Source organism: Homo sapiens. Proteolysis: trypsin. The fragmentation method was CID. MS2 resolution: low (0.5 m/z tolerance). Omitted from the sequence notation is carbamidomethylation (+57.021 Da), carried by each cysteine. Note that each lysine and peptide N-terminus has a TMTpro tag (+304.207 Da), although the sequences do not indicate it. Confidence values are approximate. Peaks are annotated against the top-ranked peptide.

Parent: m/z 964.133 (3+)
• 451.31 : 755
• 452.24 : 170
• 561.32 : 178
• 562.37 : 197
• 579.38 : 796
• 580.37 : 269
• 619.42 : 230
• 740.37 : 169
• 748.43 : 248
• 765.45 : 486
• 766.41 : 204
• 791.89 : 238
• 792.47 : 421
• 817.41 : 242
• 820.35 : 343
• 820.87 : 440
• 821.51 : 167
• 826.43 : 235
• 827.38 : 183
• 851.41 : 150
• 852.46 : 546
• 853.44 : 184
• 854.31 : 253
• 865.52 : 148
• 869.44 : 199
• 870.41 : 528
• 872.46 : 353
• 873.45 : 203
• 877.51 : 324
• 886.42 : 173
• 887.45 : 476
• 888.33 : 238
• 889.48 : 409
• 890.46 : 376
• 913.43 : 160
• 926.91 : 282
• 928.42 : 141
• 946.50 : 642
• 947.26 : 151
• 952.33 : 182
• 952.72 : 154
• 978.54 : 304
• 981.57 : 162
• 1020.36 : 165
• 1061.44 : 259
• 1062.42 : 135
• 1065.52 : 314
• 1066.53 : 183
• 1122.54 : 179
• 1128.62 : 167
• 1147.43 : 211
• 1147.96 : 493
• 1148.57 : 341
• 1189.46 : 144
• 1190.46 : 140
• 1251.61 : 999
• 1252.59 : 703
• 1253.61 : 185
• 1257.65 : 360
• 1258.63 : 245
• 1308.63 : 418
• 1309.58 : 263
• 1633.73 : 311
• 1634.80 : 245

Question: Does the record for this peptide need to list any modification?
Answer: Yes. Reportable: oxidation on M15.

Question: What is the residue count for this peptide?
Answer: Number of residues: 20.

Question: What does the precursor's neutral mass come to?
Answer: Using (m/z − 1.00728) × 3, the mass is 2889.377 Da.

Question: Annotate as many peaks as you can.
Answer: 451.31: y1, 579.38: y2, 765.45: y3, 852.46: y4, 981.57: y5, 1128.62: y6, 1257.65: y7, 791.89: y10++, 820.87: y11++, 913.43: y13++, 619.42: b3, 748.43: b4, 877.51: b5, 978.54: b6, 1065.52: b7, 1122.54: b8, 1251.61: b9, 1308.63: b10, 1633.73: b13, 817.41: b13++, 1020.36: b16++, 561.32: y2-H2O, 562.37: y2-NH3, 946.50: b15-H2O++, 452.24: y1 isotope, 580.37: y2 isotope, 766.41: y3 isotope, 853.44: y4 isotope, 1066.53: b7 isotope, 1252.59: b9 isotope, 1258.63: y7 isotope, 1309.58: b10 isotope, 1634.80: b13 isotope

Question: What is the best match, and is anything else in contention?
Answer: {"QSVEETSGEGPEVEM[Oxidation]ESWQK": "high, 99%"}

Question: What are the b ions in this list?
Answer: b3, b4, b5, b6, b7, b8, b9, b10, b13 and b16.

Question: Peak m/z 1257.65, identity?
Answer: The peak at m/z 1257.65 comes from y7, that is, the last 7 residues (EMESWQK), charge 1+.